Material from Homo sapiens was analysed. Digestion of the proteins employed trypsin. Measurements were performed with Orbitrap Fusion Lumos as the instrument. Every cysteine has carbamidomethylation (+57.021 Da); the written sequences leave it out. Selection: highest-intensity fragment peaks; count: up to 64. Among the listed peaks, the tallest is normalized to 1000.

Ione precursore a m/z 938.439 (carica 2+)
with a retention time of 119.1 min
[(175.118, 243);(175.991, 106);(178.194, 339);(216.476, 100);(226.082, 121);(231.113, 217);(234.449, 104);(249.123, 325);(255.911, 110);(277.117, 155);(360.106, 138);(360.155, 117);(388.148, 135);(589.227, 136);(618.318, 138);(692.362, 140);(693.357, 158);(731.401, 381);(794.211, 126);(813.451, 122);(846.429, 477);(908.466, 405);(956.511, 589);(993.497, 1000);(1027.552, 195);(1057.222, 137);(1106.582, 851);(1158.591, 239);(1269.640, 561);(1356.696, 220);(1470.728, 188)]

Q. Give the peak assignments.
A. y1 at 175.118 | y5 at 618.318 | y6 at 731.401 | y7 at 846.429 | y8 at 993.497 | y9 at 1106.582 | y10 at 1269.640 | y12 at 1470.728 | b2 at 277.117 | b3-H2O at 388.148 | b5-H2O at 589.227 | a2 at 249.123

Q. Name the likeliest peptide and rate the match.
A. EFENSYIFDINTIDR 0.99

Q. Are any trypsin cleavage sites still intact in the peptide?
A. No, none.

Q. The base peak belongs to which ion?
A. That's y8 at m/z 993.497, in other words the last 8 residues (FDINTIDR), charge 1+.